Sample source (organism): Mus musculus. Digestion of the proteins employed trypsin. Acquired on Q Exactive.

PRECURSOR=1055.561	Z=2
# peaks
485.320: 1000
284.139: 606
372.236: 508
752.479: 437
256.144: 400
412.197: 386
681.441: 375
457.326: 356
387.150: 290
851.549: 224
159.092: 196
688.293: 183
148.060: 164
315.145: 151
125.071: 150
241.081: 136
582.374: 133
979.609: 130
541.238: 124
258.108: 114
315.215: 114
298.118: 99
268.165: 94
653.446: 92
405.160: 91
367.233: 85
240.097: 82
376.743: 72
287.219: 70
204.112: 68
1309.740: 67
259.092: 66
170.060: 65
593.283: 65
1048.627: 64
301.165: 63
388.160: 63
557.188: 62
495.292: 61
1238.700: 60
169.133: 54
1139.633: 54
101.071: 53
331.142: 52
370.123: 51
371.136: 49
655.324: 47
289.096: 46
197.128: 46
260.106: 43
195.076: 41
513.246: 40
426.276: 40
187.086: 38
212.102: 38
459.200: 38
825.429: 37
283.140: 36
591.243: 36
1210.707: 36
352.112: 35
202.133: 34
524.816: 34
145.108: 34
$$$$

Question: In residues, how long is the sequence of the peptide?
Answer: 18 residues long.

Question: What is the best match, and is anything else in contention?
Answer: [iTRAQ4plex]-GIGLPVAVQC[Carbamidomethyl]VALPWQEE
Probability correct: 0.99

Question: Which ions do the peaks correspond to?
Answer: 101.071 immonium Q, 145.108 intact tag, 148.060 y1, 159.092 immonium W, 169.133 int(PV-CO), 197.128 int(PV), 202.133 b1, 240.097 int(QE-H2O), 256.144 int(PW-CO), 258.108 int(QE), 259.092 y2-H2O, 260.106 int(C[Carbamidomethyl]V), 268.165 int(GLP), 284.139 int(PW), 287.219 a2, 289.096 int(QC[Carbamidomethyl]), 315.145 int(WQ), 315.215 b2, 331.142 int(C[Carbamidomethyl]VA), 367.233 int(GLPV), 372.236 b3, 387.150 y3-H2O, 405.160 y3, 412.197 int(PWQ), 457.326 a4, 459.200 int(AVQC[Carbamidomethyl]), 485.320 b4, 495.292 int(PVAVQ), 541.238 int(PWQE), 582.374 b5, 591.243 y4, 653.446 a6, 655.324 int(PVAVQC[Carbamidomethyl]), 681.441 b6, 688.293 y5, 752.479 b7, 851.549 b8, 979.609 b9, 1139.633 b10, 1210.707 a11, 1238.700 b11, 1309.740 b12

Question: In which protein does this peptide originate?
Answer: Fatty-acid amide hydrolase 1 (Faah, O08914), residues 542 to 559.

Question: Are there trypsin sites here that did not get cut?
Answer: No missed sites.